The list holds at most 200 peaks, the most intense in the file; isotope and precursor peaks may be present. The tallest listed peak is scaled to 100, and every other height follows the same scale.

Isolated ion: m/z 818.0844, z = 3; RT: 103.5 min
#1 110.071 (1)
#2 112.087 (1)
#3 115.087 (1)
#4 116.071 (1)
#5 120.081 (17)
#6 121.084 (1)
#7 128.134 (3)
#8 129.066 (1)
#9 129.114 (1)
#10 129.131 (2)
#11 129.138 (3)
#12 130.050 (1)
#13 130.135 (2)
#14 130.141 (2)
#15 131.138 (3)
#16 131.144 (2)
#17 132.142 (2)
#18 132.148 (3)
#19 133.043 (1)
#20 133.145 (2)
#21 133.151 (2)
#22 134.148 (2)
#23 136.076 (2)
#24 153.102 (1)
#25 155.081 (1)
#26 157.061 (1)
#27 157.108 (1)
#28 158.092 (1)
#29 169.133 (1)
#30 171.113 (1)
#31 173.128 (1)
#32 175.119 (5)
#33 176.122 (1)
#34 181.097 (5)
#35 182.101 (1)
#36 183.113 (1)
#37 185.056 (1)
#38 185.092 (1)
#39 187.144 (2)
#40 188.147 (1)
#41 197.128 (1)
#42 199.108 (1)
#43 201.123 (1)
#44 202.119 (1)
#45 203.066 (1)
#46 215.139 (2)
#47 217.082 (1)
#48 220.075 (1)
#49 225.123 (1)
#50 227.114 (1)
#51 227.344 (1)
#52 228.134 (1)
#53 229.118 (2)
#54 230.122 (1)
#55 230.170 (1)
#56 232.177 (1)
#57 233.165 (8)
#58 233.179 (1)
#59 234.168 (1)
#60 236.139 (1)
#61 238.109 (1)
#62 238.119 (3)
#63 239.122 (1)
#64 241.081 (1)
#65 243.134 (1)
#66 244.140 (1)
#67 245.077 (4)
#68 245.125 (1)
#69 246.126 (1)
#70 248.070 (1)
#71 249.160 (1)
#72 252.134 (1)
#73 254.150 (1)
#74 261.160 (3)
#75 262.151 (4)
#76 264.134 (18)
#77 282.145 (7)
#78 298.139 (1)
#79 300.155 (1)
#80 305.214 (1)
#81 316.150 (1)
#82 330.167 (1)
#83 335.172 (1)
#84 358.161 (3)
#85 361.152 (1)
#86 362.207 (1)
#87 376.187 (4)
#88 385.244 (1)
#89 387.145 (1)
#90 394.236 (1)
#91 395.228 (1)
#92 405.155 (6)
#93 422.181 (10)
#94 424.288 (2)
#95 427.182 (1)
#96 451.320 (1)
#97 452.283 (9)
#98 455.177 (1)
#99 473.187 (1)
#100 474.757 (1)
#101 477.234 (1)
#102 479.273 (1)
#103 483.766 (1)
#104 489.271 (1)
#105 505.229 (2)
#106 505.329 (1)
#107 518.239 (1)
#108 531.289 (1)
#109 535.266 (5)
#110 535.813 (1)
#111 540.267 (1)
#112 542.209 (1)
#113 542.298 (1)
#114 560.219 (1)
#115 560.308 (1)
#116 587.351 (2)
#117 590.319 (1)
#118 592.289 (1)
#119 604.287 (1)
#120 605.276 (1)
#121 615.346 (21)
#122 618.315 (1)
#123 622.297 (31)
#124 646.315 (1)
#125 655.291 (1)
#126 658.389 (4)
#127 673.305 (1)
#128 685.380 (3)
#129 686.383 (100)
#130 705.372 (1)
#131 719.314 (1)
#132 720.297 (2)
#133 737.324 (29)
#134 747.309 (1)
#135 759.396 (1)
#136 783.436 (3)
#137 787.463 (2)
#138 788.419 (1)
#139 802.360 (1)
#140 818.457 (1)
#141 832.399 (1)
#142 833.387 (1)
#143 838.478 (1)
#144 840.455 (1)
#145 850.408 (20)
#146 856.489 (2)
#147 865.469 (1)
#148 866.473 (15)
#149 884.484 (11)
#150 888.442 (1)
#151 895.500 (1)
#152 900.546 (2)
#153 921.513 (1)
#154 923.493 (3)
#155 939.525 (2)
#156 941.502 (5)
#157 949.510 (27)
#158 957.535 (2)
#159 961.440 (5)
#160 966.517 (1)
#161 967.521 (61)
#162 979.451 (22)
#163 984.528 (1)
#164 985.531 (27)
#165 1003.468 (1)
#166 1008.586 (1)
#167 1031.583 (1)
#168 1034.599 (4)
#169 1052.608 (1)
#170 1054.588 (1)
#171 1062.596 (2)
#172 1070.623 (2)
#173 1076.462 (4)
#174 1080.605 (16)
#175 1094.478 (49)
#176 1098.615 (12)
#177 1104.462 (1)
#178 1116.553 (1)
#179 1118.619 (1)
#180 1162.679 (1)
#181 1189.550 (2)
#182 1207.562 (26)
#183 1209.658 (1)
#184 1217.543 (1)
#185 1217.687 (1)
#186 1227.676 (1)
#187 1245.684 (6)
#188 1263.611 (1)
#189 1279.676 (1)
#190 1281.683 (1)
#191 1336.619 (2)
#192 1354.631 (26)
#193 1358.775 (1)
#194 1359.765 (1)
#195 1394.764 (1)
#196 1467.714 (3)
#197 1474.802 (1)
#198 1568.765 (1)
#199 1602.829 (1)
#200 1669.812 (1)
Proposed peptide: [TMTpro]-FYAPTTIFIDEIDSIC[Carbamidomethyl]SR
How sure: 99%
PTMs: a TMTpro tag on the N-terminus and carbamidomethylation on C16
Elemental formula: C105[13C]7H171N23[15N]2O34S
Calculated monoisotopic mass: 2451.2317 Da
Mass error: -0.1 ppm
Matched intensity: 86%
Cleavages seen: 17 of 17
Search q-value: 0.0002
Source protein: Katanin p60 ATPase-containing subunit A-like 1 (Katnal1, Q5XIK7)
Protein positions: 296-313
Assignments: y(1) at 175.119; y(2) at 262.151; y(3) at 422.181; y(4) at 535.266; y(5) at 622.297; y(6) at 737.324; y(7) at 850.408; y(8) at 979.451; y(9) at 1094.478; y(10) at 1207.562; y(10)++ at 604.287; y(11) at 1354.631; y(12) at 1467.714; y(13) at 1568.765; y(14) at 1669.812; b(1) at 452.283; b(2) at 615.346; b(3) at 686.383; b(4) at 783.436; b(5) at 884.484; b(6) at 985.531; b(7) at 1098.615; b(8) at 1245.684; b(9) at 1358.775; b(11) at 1602.829; y(1)-H2O at 157.108; y(1)-NH3 at 158.092; y(2)-H2O at 244.140; y(2)-NH3 at 245.125; y(3)-NH3 at 405.155; y(4)-NH3 at 518.239; y(5)-NH3 at 605.276; y(6)-H2O at 719.314; y(6)-NH3 at 720.297; y(7)-H2O at 832.399; y(7)-NH3 at 833.387; y(8)-H2O at 961.440; y(9)-H2O at 1076.462; y(10)-H2O at 1189.550; y(11)-H2O at 1336.619; b(5)-H2O at 866.473; b(6)-H2O at 967.521; b(7)-H2O at 1080.605; b(8)-H2O at 1227.676; a(1) at 424.288; a(2) at 587.351; a(3) at 658.389; a(5) at 856.489; a(6) at 957.535; a(7) at 1070.623; a(8) at 1217.687; internal PT-CO at 171.113; internal SI-CO at 173.128; internal PT-H2O at 181.097; internal SI-H2O at 183.113; internal DS-H2O at 185.056; internal TI-CO at 187.144; internal TI-H2O at 197.128; internal PT at 199.108; internal SI at 201.123; internal DS at 203.066; internal TI at 215.139; internal DE-CO at 217.082; internal C[Carbamidomethyl]S-CO at 220.075; internal EI-H2O at 225.123; internal ID at 229.118; internal IF-CO at 233.165; internal EI at 243.134; internal DE at 245.077; internal C[Carbamidomethyl]S at 248.070; internal IF at 261.160; internal PTT-H2O at 282.145; internal IDS-H2O at 298.139; internal PTT at 300.155; internal IDS at 316.150; internal IDE at 358.161; internal SIC[Carbamidomethyl] at 361.152; internal TIF at 362.207; internal FID at 376.187; internal DEID at 473.187; internal IFID at 489.271; internal FIDE at 505.229; internal PTTIF at 560.308; imm(R-NH3) at 112.087; imm(F) at 120.081; imm(R) at 129.114; imm(C(cam)) at 133.043; imm(Y) at 136.076; intact tag at 305.214; reporter at 128.134; reporter at 129.131; reporter at 129.138; reporter at 130.135; reporter at 130.141; reporter at 131.138; reporter at 131.144; reporter at 132.142; reporter at 132.148; reporter at 133.145; reporter at 133.151; reporter at 134.148; imm(F) isotope at 121.084; y(1) isotope at 176.122; internal PT-H2O isotope at 182.101; internal TI-CO isotope at 188.147; internal ID isotope at 230.122; internal IF-CO isotope at 234.168; y(2)-NH3 isotope at 246.126

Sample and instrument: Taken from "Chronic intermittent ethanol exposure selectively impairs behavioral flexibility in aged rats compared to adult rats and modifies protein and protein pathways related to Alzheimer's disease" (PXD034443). Taxonomy: Rattus norvegicus. Sample details: material: hippocampus; time: aged (70 weeks old at start); tmt mix: ethanol gavage and water gavage rats; fraction: 6. The proteins were cleaved with trypsin. Instrument | Q Exactive HF.